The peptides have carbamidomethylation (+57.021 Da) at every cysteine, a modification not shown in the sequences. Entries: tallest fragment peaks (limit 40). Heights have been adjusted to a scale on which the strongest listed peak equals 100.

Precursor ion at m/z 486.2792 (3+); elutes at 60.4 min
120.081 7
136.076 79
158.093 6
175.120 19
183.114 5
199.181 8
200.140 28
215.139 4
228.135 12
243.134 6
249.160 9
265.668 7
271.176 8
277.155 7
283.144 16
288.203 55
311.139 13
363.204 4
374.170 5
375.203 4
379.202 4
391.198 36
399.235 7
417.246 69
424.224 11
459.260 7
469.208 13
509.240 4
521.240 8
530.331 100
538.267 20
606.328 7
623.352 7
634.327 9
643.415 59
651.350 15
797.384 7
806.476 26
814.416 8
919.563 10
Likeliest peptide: NLYFLYLIELR
Confidence: 99%
Modified residues: none | Molecular formula: C72H109N15O17 | Backbone bonds with an ion: 9 of 10 | Order not shown by the fragments: N1-L2
Matched peaks:
120.081  immonium F
136.076  immonium Y
158.093  y1-NH3
175.120  y1
200.140  a2
215.139  int(IE-CO)
228.135  b2
243.134  int(IE)
249.160  int(LY-CO)
265.668  y4++
271.176  y2-NH3
277.155  int(LY)
283.144  int(YF-CO)
288.203  y2
311.139  int(YF)
363.204  a3
374.170  b3-NH3
391.198  b3
399.235  y3-H2O
417.246  y3
424.224  int(LYF)
521.240  b4-NH3
530.331  y4
538.267  b4
623.352  a5
634.327  b5-NH3
643.415  y5
651.350  b5
797.384  b6-NH3
806.476  y6
814.416  b6
919.563  y7

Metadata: The sample comes from Homo sapiens. Protein digestion was performed with trypsin. Fragmentation by HCD.